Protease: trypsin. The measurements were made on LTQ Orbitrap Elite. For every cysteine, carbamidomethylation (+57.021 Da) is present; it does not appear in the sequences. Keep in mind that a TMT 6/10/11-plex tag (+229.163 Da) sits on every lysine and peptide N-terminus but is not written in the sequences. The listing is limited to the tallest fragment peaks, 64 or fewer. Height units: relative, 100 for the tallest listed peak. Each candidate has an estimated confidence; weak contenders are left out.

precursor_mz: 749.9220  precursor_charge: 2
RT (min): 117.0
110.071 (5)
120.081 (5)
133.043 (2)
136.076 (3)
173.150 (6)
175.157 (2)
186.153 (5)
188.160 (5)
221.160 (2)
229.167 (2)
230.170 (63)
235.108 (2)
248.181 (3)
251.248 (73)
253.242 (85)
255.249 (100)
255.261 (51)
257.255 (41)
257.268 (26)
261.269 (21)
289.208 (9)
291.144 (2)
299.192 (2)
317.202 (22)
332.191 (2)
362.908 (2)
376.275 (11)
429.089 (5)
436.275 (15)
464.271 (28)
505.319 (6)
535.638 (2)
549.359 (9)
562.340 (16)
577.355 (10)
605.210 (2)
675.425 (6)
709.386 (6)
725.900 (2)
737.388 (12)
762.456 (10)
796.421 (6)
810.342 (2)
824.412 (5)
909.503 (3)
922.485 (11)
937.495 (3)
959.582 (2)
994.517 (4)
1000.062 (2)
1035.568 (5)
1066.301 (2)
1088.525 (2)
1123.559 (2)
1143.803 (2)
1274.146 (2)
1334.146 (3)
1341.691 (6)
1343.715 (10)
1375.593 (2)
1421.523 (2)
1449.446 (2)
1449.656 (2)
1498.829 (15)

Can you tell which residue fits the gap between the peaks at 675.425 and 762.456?
A residue mass of 87.032, that of serine (S), matches the observed gap of 87.031.

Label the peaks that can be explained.
376.275 [y(1) +K], 505.319 [y(2) +E], 562.340 [y(3) +G], 675.425 [y(4) +L], 762.456 [y(5) +S], 922.485 [y(6) +C], 1035.568 [y(7) +I], 317.202 [b(1) +S], 464.271 [b(2) +F], 577.355 [b(3) +I], 737.388 [b(4) +C], 824.412 [b(5) +S], 937.495 [b(6) +L], 994.517 [b(7) +G], 1123.559 [b(8) +E], 289.208 [a(1)], 436.275 [a(2)], 549.359 [a(3)], 709.386 [a(4)], 796.421 [a(5)], 909.503 [a(6)], 1498.829 [precursor], 120.081 [imm F], 133.043 [imm C(cam)], 230.170 [tag ion]

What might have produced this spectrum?
- SFICSLGEK [99%]

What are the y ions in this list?
y1, y2, y3, y4, y5, y6 and y7.

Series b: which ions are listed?
b1, b2, b3, b4, b5, b6, b7 and b8.

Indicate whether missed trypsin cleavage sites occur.
None present.

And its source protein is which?
Flavin-containing monooxygenase (A0A3Q2CCF3), residues 181 to 189 (shared; other genes: 2).